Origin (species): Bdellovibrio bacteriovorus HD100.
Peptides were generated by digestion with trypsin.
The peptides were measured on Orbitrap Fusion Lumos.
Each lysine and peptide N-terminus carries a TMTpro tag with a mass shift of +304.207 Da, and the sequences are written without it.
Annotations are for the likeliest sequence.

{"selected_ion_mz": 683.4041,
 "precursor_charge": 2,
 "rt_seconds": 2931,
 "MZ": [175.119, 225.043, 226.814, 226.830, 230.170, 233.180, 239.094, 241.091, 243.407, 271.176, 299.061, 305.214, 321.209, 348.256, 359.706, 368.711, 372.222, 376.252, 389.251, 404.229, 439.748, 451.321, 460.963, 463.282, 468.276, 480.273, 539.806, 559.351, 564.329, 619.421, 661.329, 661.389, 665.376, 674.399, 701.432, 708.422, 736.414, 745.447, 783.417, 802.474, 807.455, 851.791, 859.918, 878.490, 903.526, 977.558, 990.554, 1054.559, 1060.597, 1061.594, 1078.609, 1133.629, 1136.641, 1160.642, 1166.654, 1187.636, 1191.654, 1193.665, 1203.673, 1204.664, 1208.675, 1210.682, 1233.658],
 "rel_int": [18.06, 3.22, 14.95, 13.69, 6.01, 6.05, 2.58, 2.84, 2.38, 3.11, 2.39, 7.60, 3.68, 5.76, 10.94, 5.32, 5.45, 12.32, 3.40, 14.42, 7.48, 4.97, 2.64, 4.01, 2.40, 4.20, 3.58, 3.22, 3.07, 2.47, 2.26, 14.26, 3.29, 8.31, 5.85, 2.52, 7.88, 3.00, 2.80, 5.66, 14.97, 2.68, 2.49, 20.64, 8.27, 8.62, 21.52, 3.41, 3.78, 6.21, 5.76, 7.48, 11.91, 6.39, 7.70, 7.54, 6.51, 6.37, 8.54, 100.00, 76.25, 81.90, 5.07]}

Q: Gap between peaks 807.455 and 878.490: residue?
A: Peak-to-peak difference 71.035; matches alanine (A), residue mass 71.037.

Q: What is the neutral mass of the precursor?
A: 1364.794 Da, which is the difference m/z − 1.00728 multiplied by 2.

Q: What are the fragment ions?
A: 175.119 [y1 +R] | 389.251 [y3 +TL] | 559.351 [y5 +AV] | 701.432 [y7 +AA] | 802.474 [y8 +T] | 903.526 [y9 +T] | 990.554 [y10 +S] | 376.252 [b1 +A] | 463.282 [b2 +S] | 564.329 [b3 +T] | 665.376 [b4 +T] | 736.414 [b5 +A] | 807.455 [b6 +A] | 878.490 [b7 +A] | 977.558 [b8 +V] | 1078.609 [b9 +T] | 271.176 [y2-NH3] | 372.222 [y3-NH3] | 1060.597 [b9-H2O] | 348.256 [a1] | 708.422 [a5] | 674.399 [precursor-H2O(2+)] | 305.214 [tag ion]

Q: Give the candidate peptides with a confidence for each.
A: {"ASTTAAAVTLR": "99%"}

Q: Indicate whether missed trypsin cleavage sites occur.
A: None were missed.

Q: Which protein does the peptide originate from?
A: Uncharacterized protein (Bd0551, Q6MQC4), residues 286 to 296.

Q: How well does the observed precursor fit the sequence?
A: The computed m/z is 683.4047; the error is therefore -0.9 ppm.

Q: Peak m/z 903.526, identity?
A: For m/z 903.526, the assignment is y9: the last 9 residues (TTAAAVTLR), charge 1+.